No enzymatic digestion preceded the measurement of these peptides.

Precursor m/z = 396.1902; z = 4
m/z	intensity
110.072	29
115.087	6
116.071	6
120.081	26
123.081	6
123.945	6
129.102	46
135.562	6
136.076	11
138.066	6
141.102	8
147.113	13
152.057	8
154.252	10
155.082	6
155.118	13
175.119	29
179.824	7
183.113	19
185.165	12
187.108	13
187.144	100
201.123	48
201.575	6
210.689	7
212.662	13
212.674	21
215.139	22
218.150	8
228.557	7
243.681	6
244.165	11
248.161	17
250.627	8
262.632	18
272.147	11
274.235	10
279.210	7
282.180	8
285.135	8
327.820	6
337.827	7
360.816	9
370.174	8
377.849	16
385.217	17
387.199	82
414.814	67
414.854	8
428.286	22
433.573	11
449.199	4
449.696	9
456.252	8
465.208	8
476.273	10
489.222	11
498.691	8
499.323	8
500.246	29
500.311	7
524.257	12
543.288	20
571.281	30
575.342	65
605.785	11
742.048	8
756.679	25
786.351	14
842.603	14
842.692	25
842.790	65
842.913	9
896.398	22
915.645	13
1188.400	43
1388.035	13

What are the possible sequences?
{"DIRDAPQDFHPDR": "confident, 99%"}

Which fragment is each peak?
  110.07 H immonium
  120.08 F immonium
  175.12 y1
  201.12 a2
  250.63 b4++
  262.63 y4++
  337.83 y8+++
  370.17 y3-NH3
  385.22 b3
  387.20 y3
  449.20 y7-NH3++
  456.25 int. IRDA
  500.25 b4
  524.26 y4
  543.29 a5
  571.28 b5
  786.35 y6
  896.40 y7-H2O

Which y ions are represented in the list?
y1, y3, y4, y6 and y8.

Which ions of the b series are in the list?
b3, b4 and b5.

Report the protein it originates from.
Filamin-A (FLNA, P21333), residues 662 to 674.

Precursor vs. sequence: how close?
m/z calculated: 396.1906. Resulting error: -0.9 ppm.